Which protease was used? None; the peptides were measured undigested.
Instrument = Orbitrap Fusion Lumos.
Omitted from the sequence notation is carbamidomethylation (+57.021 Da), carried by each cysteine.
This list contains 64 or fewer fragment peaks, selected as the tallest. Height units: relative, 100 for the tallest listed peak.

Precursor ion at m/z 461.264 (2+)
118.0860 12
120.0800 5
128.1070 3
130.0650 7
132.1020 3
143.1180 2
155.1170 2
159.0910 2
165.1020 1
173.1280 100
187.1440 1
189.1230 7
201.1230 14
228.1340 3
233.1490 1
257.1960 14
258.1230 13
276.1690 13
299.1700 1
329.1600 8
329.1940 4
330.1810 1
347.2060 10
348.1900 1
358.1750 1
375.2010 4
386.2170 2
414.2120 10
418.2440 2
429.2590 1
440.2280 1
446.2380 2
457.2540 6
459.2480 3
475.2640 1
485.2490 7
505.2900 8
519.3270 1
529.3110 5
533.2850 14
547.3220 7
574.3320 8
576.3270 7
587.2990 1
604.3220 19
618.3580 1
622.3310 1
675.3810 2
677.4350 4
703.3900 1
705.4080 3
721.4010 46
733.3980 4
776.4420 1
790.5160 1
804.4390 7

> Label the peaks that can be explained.
y1 +V (118.0860), y2 +A (189.1230), y3 +W (375.2010), y4 +A (446.2380), y5 +K (574.3320), y6 +F (721.4010), b2 +SI (201.1230), b3 +F (348.1900), b5 +KA (547.3220), b6 +W (733.3980), b7 +A (804.4390), b3-H2O (330.1810), b5-H2O (529.3110), a2 (173.1280), a5 (519.3270), a6 (705.4080), a7 (776.4420), internal AW (258.1230), internal FK (276.1690), internal AWA (329.1600), internal FKA (347.2060), internal KAW (386.2170), internal KAWA (457.2540), internal FKAW (533.2850), F immonium (120.0800), W immonium (159.0910)

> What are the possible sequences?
{"SIFKAWAV": "99%"}